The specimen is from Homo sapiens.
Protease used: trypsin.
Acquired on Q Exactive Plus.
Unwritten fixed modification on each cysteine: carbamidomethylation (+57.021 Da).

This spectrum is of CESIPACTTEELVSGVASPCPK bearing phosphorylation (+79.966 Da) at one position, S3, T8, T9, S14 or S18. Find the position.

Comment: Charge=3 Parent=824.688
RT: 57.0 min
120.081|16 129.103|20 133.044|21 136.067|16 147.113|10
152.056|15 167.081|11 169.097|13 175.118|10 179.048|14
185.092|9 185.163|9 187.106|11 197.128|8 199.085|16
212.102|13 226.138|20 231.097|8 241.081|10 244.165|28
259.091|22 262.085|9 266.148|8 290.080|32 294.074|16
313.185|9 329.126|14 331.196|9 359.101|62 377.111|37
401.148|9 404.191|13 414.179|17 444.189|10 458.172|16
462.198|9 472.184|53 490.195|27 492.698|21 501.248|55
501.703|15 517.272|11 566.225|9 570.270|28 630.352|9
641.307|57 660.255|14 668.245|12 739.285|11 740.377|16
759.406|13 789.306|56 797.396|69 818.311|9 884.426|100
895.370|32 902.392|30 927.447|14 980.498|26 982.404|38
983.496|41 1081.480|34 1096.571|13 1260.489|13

The position is S18, as in CESIPACTTEELVSGVAS(ph)PCPK. S18 accounts for y5 at 668.245, y6 at 739.285 and y8 at 895.370, which S14 cannot do. It is S18, and not T9, that fits y8 at 895.370, y9 at 982.404 and y10 at 1081.480. A modification at S18 accounts for y8 at 895.370, y9 at 982.404 and y10 at 1081.480, whereas one at T8 does not.

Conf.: almost certain, 99%
Marked peaks: 147.113 -> y1; 244.165 -> y2; 404.191 -> y3; 501.248 -> y4; 668.245 -> y5; 739.285 -> y6; 895.370 -> y8; 982.404 -> y9; 1081.480 -> y10; 290.080 -> b2; 377.111 -> b3; 490.195 -> b4; 818.311 -> b7; 129.103 -> y1-H2O; 570.270 -> y5-H3PO4; 641.307 -> y6-H3PO4; 740.377 -> y7-H3PO4; 797.396 -> y8-H3PO4; 884.426 -> y9-H3PO4; 983.496 -> y10-H3PO4; 1096.571 -> y11-H3PO4; 359.101 -> b3-H2O; 472.184 -> b4-H2O; 1260.489 -> b11-H2O; 133.044 -> a1; 262.085 -> a2; 462.198 -> a4; 169.097 -> internal-PA; 187.106 -> internal-VS; 231.097 -> internal-TE; 241.081 -> internal-EE-H2O; 259.091 -> internal-EE; 329.126 -> internal-PAC